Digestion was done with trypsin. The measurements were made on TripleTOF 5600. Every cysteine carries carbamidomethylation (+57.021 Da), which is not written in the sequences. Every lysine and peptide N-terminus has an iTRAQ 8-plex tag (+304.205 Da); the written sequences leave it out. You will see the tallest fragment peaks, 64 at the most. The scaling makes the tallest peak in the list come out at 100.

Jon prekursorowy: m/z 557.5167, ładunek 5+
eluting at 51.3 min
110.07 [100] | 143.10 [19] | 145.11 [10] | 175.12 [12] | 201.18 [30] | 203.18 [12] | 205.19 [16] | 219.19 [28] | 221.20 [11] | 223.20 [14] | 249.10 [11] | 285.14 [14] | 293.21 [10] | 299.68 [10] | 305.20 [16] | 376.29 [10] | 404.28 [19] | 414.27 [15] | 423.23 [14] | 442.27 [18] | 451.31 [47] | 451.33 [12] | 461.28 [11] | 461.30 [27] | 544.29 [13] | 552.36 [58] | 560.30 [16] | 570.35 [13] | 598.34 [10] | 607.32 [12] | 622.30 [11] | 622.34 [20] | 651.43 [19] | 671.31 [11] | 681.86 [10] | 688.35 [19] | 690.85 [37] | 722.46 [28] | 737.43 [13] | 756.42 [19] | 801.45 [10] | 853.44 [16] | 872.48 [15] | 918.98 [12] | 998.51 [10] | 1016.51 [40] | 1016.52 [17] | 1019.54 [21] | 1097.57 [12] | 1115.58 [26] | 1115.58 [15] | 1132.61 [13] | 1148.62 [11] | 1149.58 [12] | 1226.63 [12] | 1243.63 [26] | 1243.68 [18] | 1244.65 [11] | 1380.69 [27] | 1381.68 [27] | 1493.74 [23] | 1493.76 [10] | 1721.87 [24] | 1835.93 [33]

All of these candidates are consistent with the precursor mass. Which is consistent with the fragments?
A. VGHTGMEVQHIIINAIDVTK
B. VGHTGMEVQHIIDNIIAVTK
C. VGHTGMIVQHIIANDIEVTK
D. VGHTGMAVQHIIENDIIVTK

B. Matched b and y ions: 13 for A, 16 for B, 6 for C and 6 for D.

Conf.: 0.99
Explained peaks:
immonium H: 110.07
b3^2+: 299.68
a1: 376.29
b1: 404.28
y1: 451.31
b2: 461.30
y2: 552.36
b9^2+: 622.34
y3: 651.43
b10-H2O^2+: 681.86
b10^2+: 690.85
y4: 722.46
b5: 756.42
b7-H2O: 998.51
b7: 1016.52
b8-H2O: 1097.57
b8: 1115.58
b9-NH3: 1226.63
b9: 1243.63
b10: 1380.69
b11: 1493.76
b13: 1721.87
b14: 1835.93